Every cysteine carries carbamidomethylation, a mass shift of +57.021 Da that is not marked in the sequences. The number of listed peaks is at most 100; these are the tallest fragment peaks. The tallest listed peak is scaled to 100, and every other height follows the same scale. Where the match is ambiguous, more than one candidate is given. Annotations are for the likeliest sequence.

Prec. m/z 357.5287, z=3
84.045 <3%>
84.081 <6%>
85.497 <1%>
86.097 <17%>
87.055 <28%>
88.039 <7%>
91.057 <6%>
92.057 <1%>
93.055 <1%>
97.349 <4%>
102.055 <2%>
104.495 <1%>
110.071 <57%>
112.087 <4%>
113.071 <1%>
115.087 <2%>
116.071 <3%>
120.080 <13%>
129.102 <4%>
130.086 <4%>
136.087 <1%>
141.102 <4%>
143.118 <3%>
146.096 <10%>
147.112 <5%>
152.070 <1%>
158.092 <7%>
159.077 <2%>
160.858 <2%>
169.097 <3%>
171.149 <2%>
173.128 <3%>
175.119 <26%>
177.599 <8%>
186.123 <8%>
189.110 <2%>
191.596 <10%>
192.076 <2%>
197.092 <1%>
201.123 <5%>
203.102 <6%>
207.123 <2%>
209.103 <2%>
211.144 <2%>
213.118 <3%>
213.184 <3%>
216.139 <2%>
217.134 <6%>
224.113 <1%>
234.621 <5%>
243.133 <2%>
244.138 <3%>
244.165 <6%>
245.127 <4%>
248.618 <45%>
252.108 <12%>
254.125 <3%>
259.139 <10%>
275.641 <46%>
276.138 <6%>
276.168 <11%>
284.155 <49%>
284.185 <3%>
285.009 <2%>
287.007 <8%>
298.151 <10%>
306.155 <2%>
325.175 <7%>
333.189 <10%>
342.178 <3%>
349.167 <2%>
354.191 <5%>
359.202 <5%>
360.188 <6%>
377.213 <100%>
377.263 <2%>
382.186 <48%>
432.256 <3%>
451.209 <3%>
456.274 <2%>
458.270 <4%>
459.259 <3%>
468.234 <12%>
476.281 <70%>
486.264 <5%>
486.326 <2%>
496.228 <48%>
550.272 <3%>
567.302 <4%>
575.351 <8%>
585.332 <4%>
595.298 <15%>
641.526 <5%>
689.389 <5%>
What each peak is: 175.119 (y1), 276.168 (y2), 377.213 (y3), 189.110 (y3++), 476.281 (y4), 575.351 (y5), 689.389 (y6), 245.127 (b2), 382.186 (b3), 191.596 (b3++), 496.228 (b4), 248.618 (b4++), 595.298 (b5), 298.151 (b5++), 158.092 (y1-NH3), 259.139 (y2-NH3), 359.202 (y3-H2O), 360.188 (y3-NH3), 458.270 (y4-H2O), 459.259 (y4-NH3), 146.096 (a1), 217.134 (a2), 354.191 (a3), 468.234 (a4), 567.302 (a5), 173.128 (VT-CO internal), 201.123 (VT internal), 203.102 (TT internal), 209.103 (AH internal), 224.113 (HN-CO internal), 252.108 (HN internal), 87.055 (N immonium), 110.071 (H immonium), 112.087 (R-NH3 immonium), 120.080 (F immonium)
Putative peptide: (+26.02)-FAHNVVTTR
Chance of being right: 0.85
PTMs: an acetaldehyde adduct on the N-terminus | Calculated mass: 1069.5669 Da | Mass error: -2.4 ppm

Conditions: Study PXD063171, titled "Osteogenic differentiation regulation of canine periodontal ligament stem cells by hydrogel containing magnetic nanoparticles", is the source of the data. Sample organism: Canis lupus lupus. Cleavage enzyme: trypsin. Mass spectrometer used: Q Exactive.